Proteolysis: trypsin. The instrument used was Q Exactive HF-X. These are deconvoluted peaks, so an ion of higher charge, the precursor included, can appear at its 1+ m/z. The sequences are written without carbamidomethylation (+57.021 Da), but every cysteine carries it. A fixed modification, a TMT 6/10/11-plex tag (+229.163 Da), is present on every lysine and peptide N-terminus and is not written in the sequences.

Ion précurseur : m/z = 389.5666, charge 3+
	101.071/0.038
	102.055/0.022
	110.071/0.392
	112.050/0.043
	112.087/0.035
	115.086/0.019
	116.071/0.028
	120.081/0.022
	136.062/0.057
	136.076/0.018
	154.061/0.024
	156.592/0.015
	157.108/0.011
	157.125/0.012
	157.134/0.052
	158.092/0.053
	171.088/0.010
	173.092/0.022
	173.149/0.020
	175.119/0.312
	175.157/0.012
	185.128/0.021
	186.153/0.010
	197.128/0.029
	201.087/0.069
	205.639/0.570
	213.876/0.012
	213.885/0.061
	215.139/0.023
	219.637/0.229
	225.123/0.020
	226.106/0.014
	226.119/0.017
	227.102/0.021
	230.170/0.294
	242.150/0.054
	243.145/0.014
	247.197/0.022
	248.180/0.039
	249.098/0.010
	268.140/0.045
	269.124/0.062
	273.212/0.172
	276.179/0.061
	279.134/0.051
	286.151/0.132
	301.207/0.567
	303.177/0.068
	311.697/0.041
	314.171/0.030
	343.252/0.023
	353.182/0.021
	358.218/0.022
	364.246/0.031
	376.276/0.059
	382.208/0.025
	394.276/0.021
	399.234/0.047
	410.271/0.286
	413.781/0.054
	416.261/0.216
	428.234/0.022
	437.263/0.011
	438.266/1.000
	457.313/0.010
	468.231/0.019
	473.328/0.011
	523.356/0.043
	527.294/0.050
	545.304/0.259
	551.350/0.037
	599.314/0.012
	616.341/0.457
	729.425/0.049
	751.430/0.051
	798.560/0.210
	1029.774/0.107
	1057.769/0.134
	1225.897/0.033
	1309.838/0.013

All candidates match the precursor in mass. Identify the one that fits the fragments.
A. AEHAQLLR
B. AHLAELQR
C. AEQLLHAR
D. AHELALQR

Answer: B

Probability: 99%
Fragment ions: 101.071 = imm Q | 102.055 = imm E | 110.071 = imm H | 112.087 = imm R-17 | 157.108 = y1-18 | 157.134 = internal LA-28 | 158.092 = y1-17 | 173.092 = internal AE-28 | 175.119 = y1 | 185.128 = internal LA | 201.087 = internal AE | 219.637 = b2^2 | 230.170 = tag ion | 242.150 = internal LQ | 273.212 = a1 | 276.179 = b3^2 | 286.151 = y2-17 | 301.207 = b1 | 303.177 = y2 | 311.697 = b4^2 | 314.171 = internal LAE | 399.234 = y3-17 | 410.271 = a2 | 416.261 = y3 | 438.266 = b2 | 523.356 = a3 | 527.294 = y4-18 | 545.304 = y4 | 551.350 = b3 | 599.314 = y5-17 | 616.341 = y5 | 729.425 = y6 | 751.430 = b5